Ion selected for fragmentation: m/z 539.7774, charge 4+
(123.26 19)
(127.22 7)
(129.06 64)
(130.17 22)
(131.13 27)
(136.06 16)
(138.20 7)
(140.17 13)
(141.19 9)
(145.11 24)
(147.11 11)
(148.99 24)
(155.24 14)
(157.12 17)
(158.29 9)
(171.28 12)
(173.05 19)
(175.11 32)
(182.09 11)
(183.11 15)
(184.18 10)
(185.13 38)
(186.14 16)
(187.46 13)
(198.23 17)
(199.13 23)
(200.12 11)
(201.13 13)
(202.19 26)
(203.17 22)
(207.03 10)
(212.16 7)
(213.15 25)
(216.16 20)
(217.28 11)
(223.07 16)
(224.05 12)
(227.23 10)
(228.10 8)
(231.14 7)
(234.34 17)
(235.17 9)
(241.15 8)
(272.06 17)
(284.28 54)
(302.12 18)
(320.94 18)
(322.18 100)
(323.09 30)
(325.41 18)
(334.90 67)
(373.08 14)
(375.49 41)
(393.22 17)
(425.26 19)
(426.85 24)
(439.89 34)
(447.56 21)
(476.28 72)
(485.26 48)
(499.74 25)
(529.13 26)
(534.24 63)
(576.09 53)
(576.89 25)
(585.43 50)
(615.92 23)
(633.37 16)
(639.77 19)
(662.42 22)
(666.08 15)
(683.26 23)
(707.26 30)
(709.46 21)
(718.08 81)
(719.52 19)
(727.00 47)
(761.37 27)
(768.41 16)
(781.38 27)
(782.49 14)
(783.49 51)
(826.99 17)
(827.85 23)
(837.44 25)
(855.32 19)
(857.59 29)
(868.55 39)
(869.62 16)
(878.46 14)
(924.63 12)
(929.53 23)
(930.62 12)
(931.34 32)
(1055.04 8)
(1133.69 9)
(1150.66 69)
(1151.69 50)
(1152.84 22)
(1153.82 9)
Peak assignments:
* 136.06 = Imm-Y
* 145.11 = a2
* 157.12 = y1-18
* 173.05 = b2
* 175.11 = y1
* 302.12 = b3
* 322.18 = y2
* 439.89 = b9(2+)
* 485.26 = y12(3+)
* 534.24 = y4
* 576.09 = y9(2+)
* 585.43 = y15(3+)
* 639.77 = y10(2+)
* 662.42 = y5
* 683.26 = y11(2+)
* 727.00 = y12(2+)
* 761.37 = y6
* 783.49 = y13(2+)
* 826.99 = y14(2+)
* 878.46 = b9
* 924.63 = y7
* 1150.66 = y9
* 1151.69 = y9 M+1
Hits:
1) ATETTSLSSKPEYVKPDFR	0.99
PTMs: none; Elemental formula: C95H150N24O33; Share of listed intensity explained: 34%; Cleavages seen: 15 of 18; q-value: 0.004; Source protein: Centrosomal protein of 192 kDa (CEP192, Q8TEP8); Neutral mass: 2155.080 Da; Order not fixed by the main ion series: A1-T2, P11-E12, P16-D17

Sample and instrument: Sample species: Homo sapiens. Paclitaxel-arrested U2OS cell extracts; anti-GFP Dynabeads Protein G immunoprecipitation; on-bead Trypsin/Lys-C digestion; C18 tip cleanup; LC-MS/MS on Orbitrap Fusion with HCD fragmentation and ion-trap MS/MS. Sample conditions: strain: U2OS; material: whole cell extract; treatment: paclitaxel (mitotic arrest); dose: 1 µg/ml; time: 18 h; extract: anti-GFP affinity purification, on-bead digest. Cleaved with trypsin. The measurements were made on Orbitrap Fusion. The fragment scans are low resolution (about ±0.5 m/z).